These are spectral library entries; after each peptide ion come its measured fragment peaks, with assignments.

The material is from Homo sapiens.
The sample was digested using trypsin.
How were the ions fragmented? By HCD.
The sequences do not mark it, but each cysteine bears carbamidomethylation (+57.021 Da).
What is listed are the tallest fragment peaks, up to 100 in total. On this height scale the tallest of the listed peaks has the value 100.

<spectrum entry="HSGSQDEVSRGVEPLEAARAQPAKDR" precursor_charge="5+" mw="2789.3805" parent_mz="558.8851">
<ions>
<p productMz="110.072" RelativeIntensity="31" assignment="immonium H"/>
<p productMz="116.071" RelativeIntensity="13"/>
<p productMz="120.081" RelativeIntensity="3"/>
<p productMz="129.103" RelativeIntensity="14"/>
<p productMz="143.082" RelativeIntensity="15" assignment="int(AA)"/>
<p productMz="145.098" RelativeIntensity="14"/>
<p productMz="155.082" RelativeIntensity="7"/>
<p productMz="158.093" RelativeIntensity="4" assignment="y1-NH3"/>
<p productMz="161.093" RelativeIntensity="5"/>
<p productMz="171.077" RelativeIntensity="12"/>
<p productMz="173.093" RelativeIntensity="6"/>
<p productMz="175.120" RelativeIntensity="44" assignment="y1"/>
<p productMz="183.150" RelativeIntensity="14" assignment="int(PL-CO)"/>
<p productMz="189.089" RelativeIntensity="6"/>
<p productMz="211.145" RelativeIntensity="4" assignment="int(PL)"/>
<p productMz="215.141" RelativeIntensity="3" assignment="int(LE-CO)"/>
<p productMz="225.099" RelativeIntensity="25" assignment="b2"/>
<p productMz="226.120" RelativeIntensity="6" assignment="int(QP)"/>
<p productMz="234.100" RelativeIntensity="3"/>
<p productMz="239.116" RelativeIntensity="4"/>
<p productMz="240.136" RelativeIntensity="6"/>
<p productMz="242.115" RelativeIntensity="3"/>
<p productMz="243.135" RelativeIntensity="3" assignment="int(LE)"/>
<p productMz="245.078" RelativeIntensity="5" assignment="int(DE)"/>
<p productMz="258.146" RelativeIntensity="3"/>
<p productMz="289.164" RelativeIntensity="25"/>
<p productMz="289.192" RelativeIntensity="3"/>
<p productMz="293.673" RelativeIntensity="3" assignment="y5 2+"/>
<p productMz="300.442" RelativeIntensity="3"/>
<p productMz="317.195" RelativeIntensity="4"/>
<p productMz="332.195" RelativeIntensity="14"/>
<p productMz="333.192" RelativeIntensity="7"/>
<p productMz="340.191" RelativeIntensity="4" assignment="int(EPL)"/>
<p productMz="369.150" RelativeIntensity="4" assignment="b4"/>
<p productMz="386.179" RelativeIntensity="6"/>
<p productMz="404.189" RelativeIntensity="3"/>
<p productMz="412.216" RelativeIntensity="4"/>
<p productMz="418.240" RelativeIntensity="6" assignment="y3"/>
<p productMz="474.931" RelativeIntensity="4" assignment="y13 3+"/>
<p productMz="482.202" RelativeIntensity="6"/>
<p productMz="489.282" RelativeIntensity="4" assignment="y4"/>
<p productMz="497.210" RelativeIntensity="4" assignment="b5"/>
<p productMz="498.273" RelativeIntensity="4" assignment="y9-NH3 2+"/>
<p productMz="506.784" RelativeIntensity="5" assignment="y9 2+"/>
<p productMz="524.248" RelativeIntensity="6"/>
<p productMz="529.275" RelativeIntensity="12"/>
<p productMz="533.250" RelativeIntensity="14"/>
<p productMz="533.798" RelativeIntensity="5" assignment="y10-NH3 2+"/>
<p productMz="542.308" RelativeIntensity="57" assignment="y10 2+"/>
<p productMz="551.259" RelativeIntensity="8"/>
<p productMz="553.243" RelativeIntensity="3"/>
<p productMz="555.682" RelativeIntensity="6"/>
<p productMz="561.758" RelativeIntensity="4" assignment="b11-H2O 2+"/>
<p productMz="570.758" RelativeIntensity="15" assignment="b11 2+"/>
<p productMz="583.281" RelativeIntensity="4"/>
<p productMz="586.334" RelativeIntensity="16" assignment="y5"/>
<p productMz="595.284" RelativeIntensity="14"/>
<p productMz="597.824" RelativeIntensity="15" assignment="y11-H2O 2+"/>
<p productMz="598.323" RelativeIntensity="16" assignment="y11-NH3 2+"/>
<p productMz="606.298" RelativeIntensity="6"/>
<p productMz="606.829" RelativeIntensity="100" assignment="y11 2+"/>
<p productMz="610.322" RelativeIntensity="4"/>
<p productMz="612.241" RelativeIntensity="14" assignment="b6"/>
<p productMz="620.293" RelativeIntensity="20" assignment="b12 2+"/>
<p productMz="621.785" RelativeIntensity="6"/>
<p productMz="628.343" RelativeIntensity="4"/>
<p productMz="629.331" RelativeIntensity="4"/>
<p productMz="651.357" RelativeIntensity="13"/>
<p productMz="652.305" RelativeIntensity="4"/>
<p productMz="663.373" RelativeIntensity="25" assignment="y12 2+"/>
<p productMz="667.303" RelativeIntensity="6"/>
<p productMz="675.805" RelativeIntensity="29" assignment="b13-H2O 2+"/>
<p productMz="678.372" RelativeIntensity="3"/>
<p productMz="684.046" RelativeIntensity="17" assignment="y19 3+"/>
<p productMz="684.813" RelativeIntensity="81" assignment="b13 2+"/>
<p productMz="707.807" RelativeIntensity="14"/>
<p productMz="708.798" RelativeIntensity="5"/>
<p productMz="711.895" RelativeIntensity="31" assignment="y13 2+"/>
<p productMz="712.404" RelativeIntensity="36"/>
<p productMz="716.828" RelativeIntensity="4"/>
<p productMz="717.313" RelativeIntensity="4"/>
<p productMz="727.395" RelativeIntensity="6"/>
<p productMz="730.019" RelativeIntensity="5"/>
<p productMz="733.344" RelativeIntensity="5" assignment="b14 2+"/>
<p productMz="734.820" RelativeIntensity="4"/>
<p productMz="741.282" RelativeIntensity="5" assignment="b7"/>
<p productMz="743.326" RelativeIntensity="21"/>
<p productMz="752.331" RelativeIntensity="20"/>
<p productMz="756.388" RelativeIntensity="4"/>
<p productMz="765.738" RelativeIntensity="5"/>
<p productMz="781.378" RelativeIntensity="5" assignment="b15-NH3 2+"/>
<p productMz="834.338" RelativeIntensity="5"/>
<p productMz="891.360" RelativeIntensity="29"/>
<p productMz="909.362" RelativeIntensity="26" assignment="b9-H2O"/>
<p productMz="939.002" RelativeIntensity="4"/>
<p productMz="1004.454" RelativeIntensity="13"/>
<p productMz="1022.459" RelativeIntensity="6"/>
<p productMz="1091.586" RelativeIntensity="5"/>
<p productMz="1390.561" RelativeIntensity="4"/>
<p productMz="2161.755" RelativeIntensity="4"/>
</ions>
</spectrum>
Confidence: 0.99

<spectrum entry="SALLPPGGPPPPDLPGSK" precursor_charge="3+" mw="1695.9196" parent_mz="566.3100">
<ions>
<p productMz="101.005" RelativeIntensity="3"/>
<p productMz="101.071" RelativeIntensity="3"/>
<p productMz="102.055" RelativeIntensity="4"/>
<p productMz="104.053" RelativeIntensity="5"/>
<p productMz="110.071" RelativeIntensity="2"/>
<p productMz="120.080" RelativeIntensity="12"/>
<p productMz="129.101" RelativeIntensity="6" assignment="y1-H2O"/>
<p productMz="130.086" RelativeIntensity="4" assignment="y1-NH3"/>
<p productMz="131.081" RelativeIntensity="3" assignment="a2"/>
<p productMz="136.075" RelativeIntensity="9"/>
<p productMz="143.117" RelativeIntensity="4"/>
<p productMz="147.112" RelativeIntensity="8" assignment="y1"/>
<p productMz="150.057" RelativeIntensity="3"/>
<p productMz="157.133" RelativeIntensity="2"/>
<p productMz="159.075" RelativeIntensity="6" assignment="b2"/>
<p productMz="169.096" RelativeIntensity="1"/>
<p productMz="169.133" RelativeIntensity="12"/>
<p productMz="171.112" RelativeIntensity="4"/>
<p productMz="173.127" RelativeIntensity="3"/>
<p productMz="175.119" RelativeIntensity="5"/>
<p productMz="183.112" RelativeIntensity="1"/>
<p productMz="185.091" RelativeIntensity="1"/>
<p productMz="185.164" RelativeIntensity="9"/>
<p productMz="186.086" RelativeIntensity="1"/>
<p productMz="187.106" RelativeIntensity="1"/>
<p productMz="187.143" RelativeIntensity="5"/>
<p productMz="197.127" RelativeIntensity="1"/>
<p productMz="199.179" RelativeIntensity="7"/>
<p productMz="201.123" RelativeIntensity="5"/>
<p productMz="212.102" RelativeIntensity="4" assignment="int(PGG)"/>
<p productMz="213.159" RelativeIntensity="3"/>
<p productMz="215.139" RelativeIntensity="1"/>
<p productMz="217.136" RelativeIntensity="14"/>
<p productMz="226.080" RelativeIntensity="1"/>
<p productMz="227.138" RelativeIntensity="4"/>
<p productMz="227.174" RelativeIntensity="3"/>
<p productMz="228.133" RelativeIntensity="1"/>
<p productMz="229.117" RelativeIntensity="1"/>
<p productMz="234.143" RelativeIntensity="2" assignment="y2"/>
<p productMz="235.106" RelativeIntensity="2"/>
<p productMz="242.150" RelativeIntensity="2" assignment="y5-H2O 2+"/>
<p productMz="243.107" RelativeIntensity="4"/>
<p productMz="245.129" RelativeIntensity="4"/>
<p productMz="252.132" RelativeIntensity="1" assignment="int(PPG)"/>
<p productMz="254.149" RelativeIntensity="4" assignment="b3-H2O"/>
<p productMz="260.195" RelativeIntensity="3"/>
<p productMz="272.158" RelativeIntensity="18" assignment="b3"/>
<p productMz="283.142" RelativeIntensity="5"/>
<p productMz="286.138" RelativeIntensity="1"/>
<p productMz="288.201" RelativeIntensity="2"/>
<p productMz="300.907" RelativeIntensity="3"/>
<p productMz="309.153" RelativeIntensity="6" assignment="int(PPGG)"/>
<p productMz="318.918" RelativeIntensity="9"/>
<p productMz="355.928" RelativeIntensity="4"/>
<p productMz="356.191" RelativeIntensity="3"/>
<p productMz="357.249" RelativeIntensity="2" assignment="a4"/>
<p productMz="360.157" RelativeIntensity="10"/>
<p productMz="385.241" RelativeIntensity="1" assignment="b4"/>
<p productMz="388.217" RelativeIntensity="8" assignment="y4"/>
<p productMz="405.718" RelativeIntensity="1" assignment="y8 2+"/>
<p productMz="406.207" RelativeIntensity="4" assignment="int(PPGGP)"/>
<p productMz="446.215" RelativeIntensity="1"/>
<p productMz="454.244" RelativeIntensity="3" assignment="y9 2+"/>
<p productMz="455.258" RelativeIntensity="3"/>
<p productMz="460.281" RelativeIntensity="1"/>
<p productMz="463.875" RelativeIntensity="1"/>
<p productMz="469.287" RelativeIntensity="6"/>
<p productMz="470.876" RelativeIntensity="3"/>
<p productMz="501.302" RelativeIntensity="5" assignment="y5"/>
<p productMz="502.771" RelativeIntensity="3" assignment="y10 2+"/>
<p productMz="506.898" RelativeIntensity="1"/>
<p productMz="511.291" RelativeIntensity="1"/>
<p productMz="516.304" RelativeIntensity="1"/>
<p productMz="529.886" RelativeIntensity="36"/>
<p productMz="539.792" RelativeIntensity="1"/>
<p productMz="546.286" RelativeIntensity="9"/>
<p productMz="547.897" RelativeIntensity="100"/>
<p productMz="568.340" RelativeIntensity="2"/>
<p productMz="580.307" RelativeIntensity="1"/>
<p productMz="601.322" RelativeIntensity="3"/>
<p productMz="608.320" RelativeIntensity="3" assignment="y13 2+"/>
<p productMz="648.345" RelativeIntensity="1"/>
<p productMz="654.270" RelativeIntensity="2"/>
<p productMz="656.844" RelativeIntensity="24" assignment="y14 2+"/>
<p productMz="659.366" RelativeIntensity="5"/>
<p productMz="660.379" RelativeIntensity="1"/>
<p productMz="693.391" RelativeIntensity="6" assignment="b8"/>
<p productMz="713.381" RelativeIntensity="7" assignment="y7"/>
<p productMz="735.383" RelativeIntensity="3"/>
<p productMz="772.455" RelativeIntensity="4"/>
<p productMz="785.316" RelativeIntensity="3"/>
<p productMz="810.425" RelativeIntensity="7" assignment="y8"/>
<p productMz="812.384" RelativeIntensity="5"/>
<p productMz="820.443" RelativeIntensity="3"/>
<p productMz="845.462" RelativeIntensity="1"/>
<p productMz="887.478" RelativeIntensity="15"/>
<p productMz="907.487" RelativeIntensity="6" assignment="y9"/>
<p productMz="917.479" RelativeIntensity="3"/>
<p productMz="925.478" RelativeIntensity="1"/>
<p productMz="1018.527" RelativeIntensity="4"/>
</ions>
</spectrum>
Confidence: 0.99

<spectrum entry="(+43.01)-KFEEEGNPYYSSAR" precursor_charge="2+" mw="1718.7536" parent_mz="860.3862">
<ions>
<p productMz="120.081" RelativeIntensity="3" assignment="immonium F"/>
<p productMz="129.102" RelativeIntensity="20"/>
<p productMz="136.076" RelativeIntensity="2" assignment="immonium Y"/>
<p productMz="147.113" RelativeIntensity="2"/>
<p productMz="147.225" RelativeIntensity="1"/>
<p productMz="155.082" RelativeIntensity="6"/>
<p productMz="172.109" RelativeIntensity="2" assignment="b1"/>
<p productMz="175.119" RelativeIntensity="12" assignment="y1"/>
<p productMz="185.757" RelativeIntensity="1"/>
<p productMz="194.634" RelativeIntensity="2"/>
<p productMz="219.922" RelativeIntensity="2"/>
<p productMz="227.175" RelativeIntensity="1"/>
<p productMz="231.149" RelativeIntensity="3"/>
<p productMz="235.144" RelativeIntensity="3"/>
<p productMz="241.083" RelativeIntensity="2"/>
<p productMz="243.134" RelativeIntensity="2"/>
<p productMz="244.162" RelativeIntensity="1"/>
<p productMz="246.158" RelativeIntensity="2" assignment="y2"/>
<p productMz="249.124" RelativeIntensity="2" assignment="int(FE-CO)"/>
<p productMz="257.470" RelativeIntensity="2"/>
<p productMz="258.160" RelativeIntensity="2"/>
<p productMz="274.156" RelativeIntensity="3"/>
<p productMz="277.118" RelativeIntensity="7" assignment="int(FE)"/>
<p productMz="283.138" RelativeIntensity="2"/>
<p productMz="302.149" RelativeIntensity="2" assignment="b2-NH3"/>
<p productMz="314.170" RelativeIntensity="2"/>
<p productMz="319.177" RelativeIntensity="7" assignment="b2"/>
<p productMz="333.188" RelativeIntensity="3" assignment="y3"/>
<p productMz="340.166" RelativeIntensity="2"/>
<p productMz="370.579" RelativeIntensity="2"/>
<p productMz="385.184" RelativeIntensity="11"/>
<p productMz="403.199" RelativeIntensity="2"/>
<p productMz="406.159" RelativeIntensity="6" assignment="int(FEE)"/>
<p productMz="420.220" RelativeIntensity="19" assignment="y4"/>
<p productMz="430.202" RelativeIntensity="2"/>
<p productMz="431.194" RelativeIntensity="10" assignment="b3-NH3"/>
<p productMz="432.190" RelativeIntensity="2" assignment="int(GNPY)"/>
<p productMz="448.219" RelativeIntensity="3" assignment="b3"/>
<p productMz="460.669" RelativeIntensity="3"/>
<p productMz="560.231" RelativeIntensity="4" assignment="b4-NH3"/>
<p productMz="577.257" RelativeIntensity="3" assignment="b4"/>
<p productMz="583.279" RelativeIntensity="17" assignment="y5"/>
<p productMz="588.337" RelativeIntensity="3"/>
<p productMz="617.669" RelativeIntensity="2"/>
<p productMz="655.824" RelativeIntensity="2"/>
<p productMz="671.269" RelativeIntensity="2"/>
<p productMz="689.280" RelativeIntensity="3" assignment="b5-NH3"/>
<p productMz="703.842" RelativeIntensity="2"/>
<p productMz="706.305" RelativeIntensity="2" assignment="b5"/>
<p productMz="744.428" RelativeIntensity="6"/>
<p productMz="746.315" RelativeIntensity="4"/>
<p productMz="771.446" RelativeIntensity="2"/>
<p productMz="829.416" RelativeIntensity="2"/>
<p productMz="829.873" RelativeIntensity="6"/>
<p productMz="838.885" RelativeIntensity="23"/>
<p productMz="842.873" RelativeIntensity="6"/>
<p productMz="843.398" RelativeIntensity="100" assignment="y7"/>
<p productMz="843.861" RelativeIntensity="4"/>
<p productMz="845.415" RelativeIntensity="12"/>
<p productMz="846.436" RelativeIntensity="3"/>
<p productMz="851.868" RelativeIntensity="67" assignment="prec-NH3 2+"/>
<p productMz="868.907" RelativeIntensity="2"/>
<p productMz="877.371" RelativeIntensity="3" assignment="b7"/>
<p productMz="878.356" RelativeIntensity="3"/>
<p productMz="931.441" RelativeIntensity="3"/>
<p productMz="941.409" RelativeIntensity="3"/>
<p productMz="957.441" RelativeIntensity="14" assignment="y8"/>
<p productMz="1014.463" RelativeIntensity="39" assignment="y9"/>
<p productMz="1033.570" RelativeIntensity="2"/>
<p productMz="1130.703" RelativeIntensity="3"/>
<p productMz="1143.504" RelativeIntensity="31" assignment="y10"/>
<p productMz="1155.632" RelativeIntensity="2"/>
<p productMz="1272.549" RelativeIntensity="36" assignment="y11"/>
<p productMz="1401.590" RelativeIntensity="23" assignment="y12"/>
<p productMz="1548.657" RelativeIntensity="19" assignment="y13"/>
<p productMz="1549.648" RelativeIntensity="21" assignment="y13 isotope"/>
</ions>
</spectrum>
Confidence: 0.99

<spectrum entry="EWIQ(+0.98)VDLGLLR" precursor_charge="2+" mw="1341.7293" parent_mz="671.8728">
<ions>
<p productMz="111.810" RelativeIntensity="1"/>
<p productMz="130.065" RelativeIntensity="15"/>
<p productMz="132.081" RelativeIntensity="6"/>
<p productMz="135.317" RelativeIntensity="2"/>
<p productMz="139.051" RelativeIntensity="2"/>
<p productMz="157.061" RelativeIntensity="25"/>
<p productMz="159.092" RelativeIntensity="4" assignment="immonium W"/>
<p productMz="175.120" RelativeIntensity="20" assignment="y1"/>
<p productMz="187.088" RelativeIntensity="16"/>
<p productMz="195.074" RelativeIntensity="2"/>
<p productMz="201.123" RelativeIntensity="3"/>
<p productMz="215.140" RelativeIntensity="4" assignment="int(IQ(+0.98)-CO)"/>
<p productMz="242.151" RelativeIntensity="10"/>
<p productMz="243.135" RelativeIntensity="27" assignment="int(IQ(+0.98))"/>
<p productMz="253.099" RelativeIntensity="3"/>
<p productMz="255.148" RelativeIntensity="3"/>
<p productMz="270.124" RelativeIntensity="30"/>
<p productMz="271.179" RelativeIntensity="4" assignment="y2-NH3"/>
<p productMz="280.109" RelativeIntensity="28"/>
<p productMz="288.135" RelativeIntensity="30" assignment="a2"/>
<p productMz="288.204" RelativeIntensity="10" assignment="y2"/>
<p productMz="294.953" RelativeIntensity="17"/>
<p productMz="298.119" RelativeIntensity="36" assignment="b2-H2O"/>
<p productMz="316.131" RelativeIntensity="34" assignment="b2"/>
<p productMz="383.210" RelativeIntensity="12"/>
<p productMz="399.225" RelativeIntensity="4" assignment="int(DLGL)"/>
<p productMz="411.205" RelativeIntensity="22" assignment="b3-H2O"/>
<p productMz="458.313" RelativeIntensity="33" assignment="y4"/>
<p productMz="540.251" RelativeIntensity="4" assignment="b4-H2O"/>
<p productMz="571.396" RelativeIntensity="100" assignment="y5"/>
<p productMz="585.747" RelativeIntensity="3"/>
<p productMz="686.422" RelativeIntensity="72" assignment="y6"/>
<p productMz="785.493" RelativeIntensity="66" assignment="y7"/>
<p productMz="895.533" RelativeIntensity="3"/>
<p productMz="896.525" RelativeIntensity="11" assignment="y8-H2O"/>
<p productMz="897.522" RelativeIntensity="13"/>
<p productMz="913.556" RelativeIntensity="22"/>
<p productMz="914.537" RelativeIntensity="68" assignment="y8"/>
<p productMz="1026.636" RelativeIntensity="11"/>
<p productMz="1027.630" RelativeIntensity="35" assignment="y9"/>
</ions>
</spectrum>
Confidence: 0.99

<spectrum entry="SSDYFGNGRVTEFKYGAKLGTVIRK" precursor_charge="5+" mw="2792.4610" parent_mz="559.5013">
<ions>
<p productMz="101.071" RelativeIntensity="6"/>
<p productMz="102.056" RelativeIntensity="21" assignment="immonium E"/>
<p productMz="120.081" RelativeIntensity="42" assignment="immonium F"/>
<p productMz="129.066" RelativeIntensity="20"/>
<p productMz="129.103" RelativeIntensity="34" assignment="y1-H2O"/>
<p productMz="130.087" RelativeIntensity="3" assignment="y1-NH3"/>
<p productMz="133.061" RelativeIntensity="8"/>
<p productMz="136.076" RelativeIntensity="65" assignment="immonium Y"/>
<p productMz="147.077" RelativeIntensity="41" assignment="a2"/>
<p productMz="147.113" RelativeIntensity="10" assignment="y1"/>
<p productMz="157.061" RelativeIntensity="17" assignment="b2-H2O"/>
<p productMz="157.134" RelativeIntensity="57"/>
<p productMz="175.072" RelativeIntensity="25" assignment="b2"/>
<p productMz="185.129" RelativeIntensity="32"/>
<p productMz="201.124" RelativeIntensity="15"/>
<p productMz="203.067" RelativeIntensity="4"/>
<p productMz="215.140" RelativeIntensity="36"/>
<p productMz="217.137" RelativeIntensity="10"/>
<p productMz="228.135" RelativeIntensity="7"/>
<p productMz="229.119" RelativeIntensity="6"/>
<p productMz="243.134" RelativeIntensity="26"/>
<p productMz="251.103" RelativeIntensity="64"/>
<p productMz="254.151" RelativeIntensity="4"/>
<p productMz="272.088" RelativeIntensity="16" assignment="b3-H2O"/>
<p productMz="279.098" RelativeIntensity="11"/>
<p productMz="283.145" RelativeIntensity="18"/>
<p productMz="290.098" RelativeIntensity="11" assignment="b3"/>
<p productMz="299.172" RelativeIntensity="17"/>
<p productMz="300.155" RelativeIntensity="8"/>
<p productMz="312.156" RelativeIntensity="7"/>
<p productMz="325.188" RelativeIntensity="4"/>
<p productMz="331.132" RelativeIntensity="6"/>
<p productMz="410.732" RelativeIntensity="24"/>
<p productMz="421.207" RelativeIntensity="12"/>
<p productMz="450.727" RelativeIntensity="24"/>
<p productMz="459.240" RelativeIntensity="6"/>
<p productMz="460.251" RelativeIntensity="8"/>
<p productMz="467.753" RelativeIntensity="29"/>
<p productMz="494.641" RelativeIntensity="7"/>
<p productMz="516.301" RelativeIntensity="14"/>
<p productMz="517.263" RelativeIntensity="7"/>
<p productMz="521.841" RelativeIntensity="9" assignment="y10 2+"/>
<p productMz="543.361" RelativeIntensity="8"/>
<p productMz="544.365" RelativeIntensity="9"/>
<p productMz="549.317" RelativeIntensity="11"/>
<p productMz="549.570" RelativeIntensity="9"/>
<p productMz="554.062" RelativeIntensity="6"/>
<p productMz="554.310" RelativeIntensity="4"/>
<p productMz="575.276" RelativeIntensity="17"/>
<p productMz="581.832" RelativeIntensity="4"/>
<p productMz="586.084" RelativeIntensity="29"/>
<p productMz="586.335" RelativeIntensity="31"/>
<p productMz="603.373" RelativeIntensity="35" assignment="y11 2+"/>
<p productMz="610.319" RelativeIntensity="16"/>
<p productMz="616.416" RelativeIntensity="4" assignment="y5"/>
<p productMz="619.278" RelativeIntensity="7"/>
<p productMz="622.599" RelativeIntensity="8"/>
<p productMz="627.102" RelativeIntensity="16"/>
<p productMz="650.829" RelativeIntensity="4"/>
<p productMz="655.607" RelativeIntensity="7"/>
<p productMz="673.436" RelativeIntensity="34" assignment="y6"/>
<p productMz="674.349" RelativeIntensity="19"/>
<p productMz="689.326" RelativeIntensity="4"/>
<p productMz="689.388" RelativeIntensity="12"/>
<p productMz="704.352" RelativeIntensity="9"/>
<p productMz="704.871" RelativeIntensity="4"/>
<p productMz="705.364" RelativeIntensity="9"/>
<p productMz="714.352" RelativeIntensity="4"/>
<p productMz="723.404" RelativeIntensity="9"/>
<p productMz="724.842" RelativeIntensity="3"/>
<p productMz="726.081" RelativeIntensity="9"/>
<p productMz="731.864" RelativeIntensity="11"/>
<p productMz="732.087" RelativeIntensity="72" assignment="y20 3+"/>
<p productMz="738.412" RelativeIntensity="15"/>
<p productMz="740.955" RelativeIntensity="4" assignment="y13 2+"/>
<p productMz="770.382" RelativeIntensity="4"/>
<p productMz="775.437" RelativeIntensity="9"/>
<p productMz="778.403" RelativeIntensity="8"/>
<p productMz="778.906" RelativeIntensity="10"/>
<p productMz="781.110" RelativeIntensity="91" assignment="y21 3+"/>
<p productMz="786.521" RelativeIntensity="23" assignment="y7"/>
<p productMz="787.431" RelativeIntensity="7"/>
<p productMz="820.458" RelativeIntensity="100"/>
<p productMz="826.442" RelativeIntensity="3"/>
<p productMz="835.459" RelativeIntensity="11" assignment="y22 3+"/>
<p productMz="861.425" RelativeIntensity="14"/>
<p productMz="871.520" RelativeIntensity="9"/>
<p productMz="872.523" RelativeIntensity="11"/>
<p productMz="874.455" RelativeIntensity="58"/>
<p productMz="888.481" RelativeIntensity="15"/>
<p productMz="914.613" RelativeIntensity="7" assignment="y8"/>
<p productMz="916.483" RelativeIntensity="4"/>
<p productMz="917.465" RelativeIntensity="4"/>
<p productMz="934.500" RelativeIntensity="67"/>
<p productMz="945.471" RelativeIntensity="7"/>
<p productMz="1003.495" RelativeIntensity="11"/>
<p productMz="1008.485" RelativeIntensity="9"/>
<p productMz="1042.673" RelativeIntensity="8" assignment="y10"/>
<p productMz="1058.555" RelativeIntensity="13"/>
<p productMz="1136.588" RelativeIntensity="4"/>
</ions>
</spectrum>
Confidence: 0.99